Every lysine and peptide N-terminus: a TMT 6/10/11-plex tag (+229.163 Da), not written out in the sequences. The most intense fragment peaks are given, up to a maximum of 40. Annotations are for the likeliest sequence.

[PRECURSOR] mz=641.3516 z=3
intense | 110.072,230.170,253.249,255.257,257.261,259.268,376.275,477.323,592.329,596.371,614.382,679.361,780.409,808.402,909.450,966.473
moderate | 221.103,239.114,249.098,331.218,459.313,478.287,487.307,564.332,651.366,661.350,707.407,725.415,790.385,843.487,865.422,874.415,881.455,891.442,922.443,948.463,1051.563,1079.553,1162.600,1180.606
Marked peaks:
376.275,y1 +K
477.323,y2 +T
614.382,y3 +H
843.487,y5 +TQ
331.218,b1 +T
478.287,b2 +F
592.329,b3 +N
679.361,b4 +S
808.402,b5 +E
909.450,b6 +T
966.473,b7 +G
1079.553,b8 +L
1180.606,b9 +T
459.313,y2-H2O
596.371,y3-H2O
725.415,y4-NH3
661.350,b4-H2O
891.442,b6-H2O
948.463,b7-H2O
1162.600,b9-H2O
564.332,a3
651.366,a4
780.409,a5
881.455,a6
1051.563,a8
221.103,int HT-H2O
239.114,int HT
110.072,imm(H)
230.170,cleaved tag
Candidate sequences: {"TFNSETGLTQHTK": "firm, 99%"}
Mods: only the fixed ones | Formula: C78[13C]8H138N20[15N]2O27 | Monoisotopic mass: 1921.0311 Da | Bond coverage: 12 of 12 | Taxon: Pisum sativum | Stretches of unproven order: none

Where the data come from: Sample from Lathyrus oleraceus subsp. oleraceus. Recorded for this sample: material: seed protein isolate. The enzyme used for digestion was trypsin. Source instrument: Q Exactive.